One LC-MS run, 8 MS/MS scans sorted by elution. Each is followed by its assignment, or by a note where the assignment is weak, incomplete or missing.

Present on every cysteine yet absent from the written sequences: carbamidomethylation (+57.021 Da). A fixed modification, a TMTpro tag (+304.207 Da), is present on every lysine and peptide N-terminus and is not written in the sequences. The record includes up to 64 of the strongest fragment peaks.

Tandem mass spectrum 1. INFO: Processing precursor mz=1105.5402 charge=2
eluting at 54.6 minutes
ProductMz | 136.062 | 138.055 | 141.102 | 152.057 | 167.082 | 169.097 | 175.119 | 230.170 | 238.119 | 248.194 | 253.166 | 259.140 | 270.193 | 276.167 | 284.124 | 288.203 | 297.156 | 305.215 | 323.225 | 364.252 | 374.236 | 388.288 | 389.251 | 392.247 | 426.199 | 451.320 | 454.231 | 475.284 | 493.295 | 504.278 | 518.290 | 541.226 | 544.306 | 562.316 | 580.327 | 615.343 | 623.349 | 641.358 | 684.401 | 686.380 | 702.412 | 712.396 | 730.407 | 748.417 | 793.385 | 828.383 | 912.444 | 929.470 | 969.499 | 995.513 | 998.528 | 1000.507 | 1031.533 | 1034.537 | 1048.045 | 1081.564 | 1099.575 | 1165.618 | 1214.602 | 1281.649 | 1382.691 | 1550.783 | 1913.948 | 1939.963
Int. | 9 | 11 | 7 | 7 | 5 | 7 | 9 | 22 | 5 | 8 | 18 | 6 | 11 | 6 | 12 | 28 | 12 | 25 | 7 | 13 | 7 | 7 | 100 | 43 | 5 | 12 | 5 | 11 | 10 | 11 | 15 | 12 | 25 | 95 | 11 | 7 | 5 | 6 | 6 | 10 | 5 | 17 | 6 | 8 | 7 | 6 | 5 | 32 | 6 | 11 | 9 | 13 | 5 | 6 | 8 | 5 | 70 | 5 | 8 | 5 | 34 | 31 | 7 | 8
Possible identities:
1. STS(ph)PAPADVAPAQEDLRT: almost certain, 99%
Precursor error: +3.2 ppm
Ions assigned: 141.10 [internal PA-CO], 169.10 [internal PA], 259.14 [y2-NH3], 270.19 [internal LR], 276.17 [y2], 284.12 [internal PAD], 297.16 [internal PAQ], 305.22 [tag ion], 364.25 [a1], 389.25 [y3], 392.25 [b1], 426.20 [internal PAQE], 454.23 [internal PADVA], 475.28 [b2-H2O], 493.30 [b2], 504.28 [y4], 541.23 [internal PAQED], 562.32 [b3-H3PO4], 730.41 [b5-H3PO4], 828.38 [b5], 912.44 [y8-NH3], 929.47 [y8], 1000.51 [y9], 1081.56 [y10-H2O], 1099.58 [y10], 1214.60 [y11], 1382.69 [y13], 1550.78 [y15]

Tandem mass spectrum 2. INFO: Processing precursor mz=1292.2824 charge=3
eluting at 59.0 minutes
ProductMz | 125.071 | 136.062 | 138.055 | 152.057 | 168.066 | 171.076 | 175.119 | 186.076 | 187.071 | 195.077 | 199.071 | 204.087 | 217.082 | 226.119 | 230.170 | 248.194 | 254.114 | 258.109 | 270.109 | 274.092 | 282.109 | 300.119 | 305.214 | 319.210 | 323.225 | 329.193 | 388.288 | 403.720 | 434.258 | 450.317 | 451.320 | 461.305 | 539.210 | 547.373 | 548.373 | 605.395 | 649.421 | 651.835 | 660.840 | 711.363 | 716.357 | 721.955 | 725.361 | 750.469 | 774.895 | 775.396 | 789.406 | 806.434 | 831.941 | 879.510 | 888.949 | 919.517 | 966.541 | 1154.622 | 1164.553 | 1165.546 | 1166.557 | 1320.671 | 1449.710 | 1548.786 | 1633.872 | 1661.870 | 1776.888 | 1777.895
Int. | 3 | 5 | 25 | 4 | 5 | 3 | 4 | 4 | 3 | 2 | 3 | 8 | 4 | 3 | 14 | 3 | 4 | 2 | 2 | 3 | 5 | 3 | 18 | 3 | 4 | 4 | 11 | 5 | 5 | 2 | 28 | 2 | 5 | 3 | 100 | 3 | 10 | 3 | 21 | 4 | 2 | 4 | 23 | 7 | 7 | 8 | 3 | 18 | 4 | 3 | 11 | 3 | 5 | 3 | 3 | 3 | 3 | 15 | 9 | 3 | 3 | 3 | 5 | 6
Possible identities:
1. ERTDLTQGDEVIDTTSEAGETS(ph)STSETTPK via the M+1 peak: less likely, 30%
2. ERTDLTQGDEVIDTTS(ph)EAGETSSTSETTPK via the M+1 peak: less likely, 20%
3. ERTDLTQGDEVIDTTSEAGET(ph)SSTSETTPK via the M+1 peak: less likely, 15%
4. ERTDLTQGDEVIDTT(ph)SEAGETSSTSETTPK via the M+1 peak: less likely, 10%
5. none of these: less likely, 25%
Ions assigned for the leading candidate: 187.07 [internal GE], 199.07 [internal TD-H2O], 217.08 [internal TD], 258.11 [internal EAG], 305.21 [tag ion], 403.72 [b4(2+)], 434.26 [b1], 451.32 [y1], 548.37 [y2], 649.42 [y3], 651.84 [b9-H2O(2+)], 660.84 [b9(2+)], 716.36 [b10-H2O(2+)], 725.36 [b10(2+)], 750.47 [y4], 774.90 [b11(2+)], 775.40 [b11(2+) isotope], 789.41 [b4-NH3], 806.43 [b4], 879.51 [y5], 888.95 [b13(2+)], 919.52 [b5], 966.54 [y6], 1154.62 [y8], 1320.67 [b9], 1449.71 [b10], 1548.79 [b11], 1633.87 [a12], 1661.87 [b12], 1776.89 [b13], 1777.90 [b13 isotope]

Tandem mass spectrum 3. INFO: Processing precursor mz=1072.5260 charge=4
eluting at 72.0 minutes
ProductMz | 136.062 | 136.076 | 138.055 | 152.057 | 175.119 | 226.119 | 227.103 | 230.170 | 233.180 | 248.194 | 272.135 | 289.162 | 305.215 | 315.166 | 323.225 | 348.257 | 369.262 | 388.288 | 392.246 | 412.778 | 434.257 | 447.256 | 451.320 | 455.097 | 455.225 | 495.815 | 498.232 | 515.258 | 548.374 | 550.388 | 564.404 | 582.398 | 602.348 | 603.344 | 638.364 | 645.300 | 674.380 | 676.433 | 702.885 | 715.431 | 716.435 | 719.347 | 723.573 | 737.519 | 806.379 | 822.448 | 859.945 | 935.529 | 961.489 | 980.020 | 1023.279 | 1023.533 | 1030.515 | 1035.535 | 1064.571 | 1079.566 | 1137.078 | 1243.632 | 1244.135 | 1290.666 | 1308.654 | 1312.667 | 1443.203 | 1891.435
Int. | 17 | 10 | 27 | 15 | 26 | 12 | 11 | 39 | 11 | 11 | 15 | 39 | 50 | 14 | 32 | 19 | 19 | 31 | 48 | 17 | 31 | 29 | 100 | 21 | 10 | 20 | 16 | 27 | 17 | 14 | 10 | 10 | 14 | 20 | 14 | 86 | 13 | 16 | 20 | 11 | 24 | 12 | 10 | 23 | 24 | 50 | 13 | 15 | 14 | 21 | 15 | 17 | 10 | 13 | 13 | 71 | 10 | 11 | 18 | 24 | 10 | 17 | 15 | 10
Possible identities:
1. KSPS(ph)S(ph)ESEAENVDAQPQSTVRPEEIPPIPENR via the M+1 peak: less likely, 30%
2. KSPS(ph)SES(ph)EAENVDAQPQSTVRPEEIPPIPENR via the M+1 peak: less likely, 25%
3. KS(ph)PSS(ph)ESEAENVDAQPQSTVRPEEIPPIPENR via the M+1 peak: less likely, 15%
4. KS(ph)PSSES(ph)EAENVDAQPQSTVRPEEIPPIPENR via the M+1 peak: less likely, 10%
5. none of these: less likely, 20%
Ions assigned for the leading candidate: 175.12 [y1], 272.14 [y2-NH3], 289.16 [y2], 305.22 [tag ion], 369.26 [b1(2+)], 412.78 [b2(2+)], 495.82 [b4-H3PO4(2+)], 498.23 [y4-NH3], 515.26 [y4], 737.52 [b1], 822.45 [y7], 935.53 [y8], 980.02 [y17(2+)], 1035.54 [y18-NH3(2+)], 1064.57 [y9], 1079.57 [y19(2+)], 1137.08 [y20(2+)], 1243.63 [y22(2+)], 1244.14 [y22(2+) isotope], 1290.67 [y11], 1443.20 [y26-NH3(2+)]

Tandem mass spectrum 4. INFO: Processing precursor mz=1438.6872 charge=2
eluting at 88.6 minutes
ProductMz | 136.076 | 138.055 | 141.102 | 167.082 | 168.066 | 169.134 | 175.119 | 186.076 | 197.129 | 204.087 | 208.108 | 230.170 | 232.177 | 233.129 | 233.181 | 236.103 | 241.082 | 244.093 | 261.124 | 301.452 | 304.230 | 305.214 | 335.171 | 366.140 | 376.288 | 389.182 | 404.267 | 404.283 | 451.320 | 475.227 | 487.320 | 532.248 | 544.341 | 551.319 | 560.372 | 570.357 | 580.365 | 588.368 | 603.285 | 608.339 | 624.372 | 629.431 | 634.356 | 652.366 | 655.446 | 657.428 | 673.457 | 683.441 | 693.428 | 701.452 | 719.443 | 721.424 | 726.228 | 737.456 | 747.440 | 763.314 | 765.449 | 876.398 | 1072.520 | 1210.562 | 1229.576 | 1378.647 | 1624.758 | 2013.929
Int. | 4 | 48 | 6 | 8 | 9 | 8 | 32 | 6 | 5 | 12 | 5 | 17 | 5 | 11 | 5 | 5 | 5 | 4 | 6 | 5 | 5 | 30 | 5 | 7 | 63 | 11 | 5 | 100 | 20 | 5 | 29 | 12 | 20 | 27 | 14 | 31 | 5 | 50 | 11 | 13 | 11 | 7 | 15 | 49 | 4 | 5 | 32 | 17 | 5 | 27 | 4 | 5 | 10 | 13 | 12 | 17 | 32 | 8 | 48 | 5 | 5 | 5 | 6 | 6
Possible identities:
1. VM(ox)TIPYQPMPASS(ph)PVICAGGQDR via the M+1 peak: highly likely, 85%
2. VM(ox)TIPYQPMPAS(ph)SPVICAGGQDR via the M+1 peak: less likely, 10%
Ions assigned for the leading candidate: 136.08 [Imm-Y], 169.13 [internal PV-CO], 175.12 [y1], 197.13 [internal PV], 233.13 [internal PY-CO], 244.09 [internal QD], 261.12 [internal PY], 305.21 [tag ion], 376.29 [a1], 389.18 [internal PYQ], 404.28 [b1], 475.23 [y4], 487.32 [b2-CH4SO], 532.25 [y5], 551.32 [b2], 588.37 [b3-CH4SO], 603.29 [y6], 624.37 [a3], 634.36 [b3-H2O], 652.37 [b3], 701.45 [b4-CH4SO], 737.46 [a4], 747.44 [b4-H2O], 763.31 [y7], 765.45 [b4], 876.40 [y8], 1072.52 [y10], 1624.76 [y16-H3PO4]

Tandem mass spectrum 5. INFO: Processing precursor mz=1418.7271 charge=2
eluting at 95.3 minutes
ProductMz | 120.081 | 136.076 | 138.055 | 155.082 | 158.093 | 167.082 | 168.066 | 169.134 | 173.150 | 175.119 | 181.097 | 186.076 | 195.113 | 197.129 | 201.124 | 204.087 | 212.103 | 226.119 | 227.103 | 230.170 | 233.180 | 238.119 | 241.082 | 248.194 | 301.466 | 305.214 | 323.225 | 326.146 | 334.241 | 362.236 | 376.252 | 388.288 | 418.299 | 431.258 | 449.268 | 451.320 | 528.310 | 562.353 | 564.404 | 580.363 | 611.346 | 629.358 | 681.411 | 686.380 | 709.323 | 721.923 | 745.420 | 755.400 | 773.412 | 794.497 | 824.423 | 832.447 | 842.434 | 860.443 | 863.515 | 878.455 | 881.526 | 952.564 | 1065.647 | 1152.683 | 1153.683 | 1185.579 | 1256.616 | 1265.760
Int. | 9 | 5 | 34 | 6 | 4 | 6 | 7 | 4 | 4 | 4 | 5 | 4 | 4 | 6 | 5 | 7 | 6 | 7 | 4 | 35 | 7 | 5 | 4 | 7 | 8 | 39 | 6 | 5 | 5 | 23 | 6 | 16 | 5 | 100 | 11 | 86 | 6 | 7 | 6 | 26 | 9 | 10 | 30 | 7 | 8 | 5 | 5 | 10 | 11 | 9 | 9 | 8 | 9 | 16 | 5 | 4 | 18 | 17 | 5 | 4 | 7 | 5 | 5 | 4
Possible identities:
1. GS(ph)PTGSSPNNASELSLASLTEK via the M+1 peak: highly likely, 95%
Ions assigned: 201.12 [internal LS], 212.10 [internal PN], 305.21 [tag ion], 326.15 [internal PNN], 334.24 [a1], 362.24 [b1], 431.26 [b2-H3PO4], 451.32 [y1], 528.31 [b3-H3PO4], 562.35 [y2-H2O], 580.36 [y2], 629.36 [b4-H3PO4], 681.41 [y3], 686.38 [b5-H3PO4], 709.32 [b4-H2O], 773.41 [b6-H3PO4], 794.50 [y4], 860.44 [b7-H3PO4], 863.52 [y5-H2O], 881.53 [y5], 952.56 [y6], 1065.65 [y7], 1152.68 [y8], 1153.68 [y8 isotope], 1185.58 [b10-H3PO4], 1256.62 [b11-H3PO4], 1265.76 [y9]

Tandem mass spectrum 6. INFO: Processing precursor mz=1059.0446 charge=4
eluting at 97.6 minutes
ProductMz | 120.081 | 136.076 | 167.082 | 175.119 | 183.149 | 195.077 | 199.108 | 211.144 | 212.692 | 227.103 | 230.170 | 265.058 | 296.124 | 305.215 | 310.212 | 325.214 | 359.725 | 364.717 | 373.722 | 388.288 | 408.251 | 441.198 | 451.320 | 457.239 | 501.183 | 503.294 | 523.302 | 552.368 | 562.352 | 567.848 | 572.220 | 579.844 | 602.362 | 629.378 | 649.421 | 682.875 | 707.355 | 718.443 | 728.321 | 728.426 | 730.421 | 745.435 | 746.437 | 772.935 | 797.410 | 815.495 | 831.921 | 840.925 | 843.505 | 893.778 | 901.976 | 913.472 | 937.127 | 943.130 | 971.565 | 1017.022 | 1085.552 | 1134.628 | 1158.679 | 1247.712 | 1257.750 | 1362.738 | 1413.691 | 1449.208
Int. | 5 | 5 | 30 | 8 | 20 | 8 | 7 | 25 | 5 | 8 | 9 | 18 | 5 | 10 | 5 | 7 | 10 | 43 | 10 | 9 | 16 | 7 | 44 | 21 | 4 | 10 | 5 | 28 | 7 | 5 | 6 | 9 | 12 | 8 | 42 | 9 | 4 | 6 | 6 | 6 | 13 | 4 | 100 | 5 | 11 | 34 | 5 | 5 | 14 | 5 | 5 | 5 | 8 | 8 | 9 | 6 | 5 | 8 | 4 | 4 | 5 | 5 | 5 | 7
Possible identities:
1. ERVQEVLVSAEEETEHPGNSATEALPLVPS(ph)PTK via the M+1 peak: highly likely, 85%
2. none of these: less likely, 15%
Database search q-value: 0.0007
Ions assigned: 305.22 [tag ion], 310.21 [internal PLV], 325.21 [y3(2+)], 359.73 [y4-H3PO4(2+)], 408.25 [y5-H3PO4(2+)], 451.32 [y1], 457.24 [y5(2+)], 523.30 [b6(2+)], 552.37 [y2], 579.84 [b7(2+)], 629.38 [b8(2+)], 649.42 [y3], 718.44 [y4-H3PO4], 772.94 [b11(2+)], 815.50 [y5-H3PO4], 901.98 [b13(2+)], 913.47 [y5], 1017.02 [b15(2+)], 1085.55 [b16(2+)], 1158.68 [b7], 1257.75 [b8], 1413.69 [b23(2+)], 1449.21 [b24(2+)]

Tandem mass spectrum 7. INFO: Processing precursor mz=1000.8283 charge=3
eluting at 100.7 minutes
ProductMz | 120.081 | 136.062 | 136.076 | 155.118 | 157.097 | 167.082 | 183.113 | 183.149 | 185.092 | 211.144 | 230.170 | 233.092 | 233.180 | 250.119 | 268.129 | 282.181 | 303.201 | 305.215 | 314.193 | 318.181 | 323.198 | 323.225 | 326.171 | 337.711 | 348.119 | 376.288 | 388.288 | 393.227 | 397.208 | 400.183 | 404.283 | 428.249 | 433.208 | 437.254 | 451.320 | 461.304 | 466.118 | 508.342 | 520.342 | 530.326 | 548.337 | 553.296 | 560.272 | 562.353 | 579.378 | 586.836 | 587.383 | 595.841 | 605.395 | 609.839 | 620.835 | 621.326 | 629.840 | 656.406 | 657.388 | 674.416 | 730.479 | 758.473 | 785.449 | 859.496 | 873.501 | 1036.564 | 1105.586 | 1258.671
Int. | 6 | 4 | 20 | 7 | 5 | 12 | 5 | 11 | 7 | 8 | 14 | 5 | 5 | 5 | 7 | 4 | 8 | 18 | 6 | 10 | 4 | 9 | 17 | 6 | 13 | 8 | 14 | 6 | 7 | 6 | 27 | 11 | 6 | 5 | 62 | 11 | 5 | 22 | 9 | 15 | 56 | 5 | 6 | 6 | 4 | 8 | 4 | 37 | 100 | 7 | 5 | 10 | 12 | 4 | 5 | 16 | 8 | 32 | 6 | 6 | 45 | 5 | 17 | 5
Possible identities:
1. VGSPLDYS(ph)LVDLPSTNGQS(ph)PGK via the M+1 peak: almost certain, 99%
Ions assigned: 136.08 [Imm-Y], 157.10 [internal SP-CO], 167.08 [internal SP-H2O], 183.15 [internal PL-CO], 185.09 [internal SP], 211.14 [internal PL], 303.20 [y3(2+)], 305.22 [tag ion], 326.17 [internal PLD], 337.71 [y4-H3PO4(2+)], 376.29 [a1], 400.18 [internal PSTN], 404.28 [b1], 451.32 [y1], 461.30 [b2], 508.34 [y2], 520.34 [a3], 530.33 [b3-H2O], 548.34 [b3], 587.38 [y3-H2O], 605.40 [y3], 629.84 [y10-H3PO4(2+)], 674.42 [y4-H3PO4], 730.48 [a5], 758.47 [b5], 859.50 [y6-H3PO4], 873.50 [b6], 1036.56 [b7], 1105.59 [b8-H3PO4], 1258.67 [y10-H3PO4]

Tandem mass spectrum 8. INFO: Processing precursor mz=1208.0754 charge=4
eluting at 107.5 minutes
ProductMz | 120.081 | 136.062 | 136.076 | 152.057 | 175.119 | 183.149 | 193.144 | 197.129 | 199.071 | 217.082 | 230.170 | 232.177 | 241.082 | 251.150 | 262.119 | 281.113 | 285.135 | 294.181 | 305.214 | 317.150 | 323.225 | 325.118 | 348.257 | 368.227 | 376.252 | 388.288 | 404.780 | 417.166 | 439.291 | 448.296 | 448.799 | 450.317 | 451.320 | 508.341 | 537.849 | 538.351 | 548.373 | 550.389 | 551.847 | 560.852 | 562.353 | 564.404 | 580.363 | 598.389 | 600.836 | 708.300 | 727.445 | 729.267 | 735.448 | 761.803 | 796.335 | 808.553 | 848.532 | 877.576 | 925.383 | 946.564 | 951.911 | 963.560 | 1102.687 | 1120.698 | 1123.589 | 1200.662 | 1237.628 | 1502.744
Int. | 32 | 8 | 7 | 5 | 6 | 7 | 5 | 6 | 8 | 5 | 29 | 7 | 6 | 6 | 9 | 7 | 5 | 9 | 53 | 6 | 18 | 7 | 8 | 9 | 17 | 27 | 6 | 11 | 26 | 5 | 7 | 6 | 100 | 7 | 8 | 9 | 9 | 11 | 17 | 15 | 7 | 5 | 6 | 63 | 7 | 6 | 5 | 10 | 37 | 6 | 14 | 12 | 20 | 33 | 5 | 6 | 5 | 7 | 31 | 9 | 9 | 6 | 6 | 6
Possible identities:
1. AKS(ph)PQPPVEEEDEHFDDTVVCLDTYNCDLHFK via the M+2 peak: highly likely, 90%
Ions assigned: 120.08 [Imm-F], 136.08 [Imm-Y], 197.13 [internal PV], 199.07 [internal DT-H2O], 217.08 [internal DT], 251.15 [internal LH], 285.14 [internal HF], 294.18 [internal PPV], 305.21 [tag ion], 348.26 [a1], 368.23 [y3(2+)], 376.25 [b1], 404.78 [b2(2+)], 439.29 [b3-H3PO4(2+)], 451.32 [y1], 551.85 [b5-H3PO4(2+)], 598.39 [y2], 600.84 [b5(2+)], 735.45 [y3], 808.55 [b2], 848.53 [y4], 877.58 [b3-H3PO4], 963.56 [y5], 1102.69 [b5-H3PO4], 1123.59 [y6], 1200.66 [b5], 1237.63 [y7]

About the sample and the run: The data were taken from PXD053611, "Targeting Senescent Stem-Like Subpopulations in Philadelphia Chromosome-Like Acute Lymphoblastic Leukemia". Species sampled: Mus musculus. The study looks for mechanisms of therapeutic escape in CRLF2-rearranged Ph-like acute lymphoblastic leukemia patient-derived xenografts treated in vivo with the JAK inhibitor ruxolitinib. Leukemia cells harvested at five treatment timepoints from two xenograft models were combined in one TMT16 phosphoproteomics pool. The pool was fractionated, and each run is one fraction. Sample conditions: run type: fraction series; material: leukemia cells from xenograft; health: CRLF2-rearranged Ph-like B-cell acute lymphoblastic leukemia; treatment: ruxolitinib in vivo; extract: TiO2 phosphopeptide enrichment; mixed channels: ruxolitinib 0, 3, 7, 28, 56 days in two xenograft models; fraction: 7. Enzyme: trypsin. Acquired on Q Exactive HF with HCD.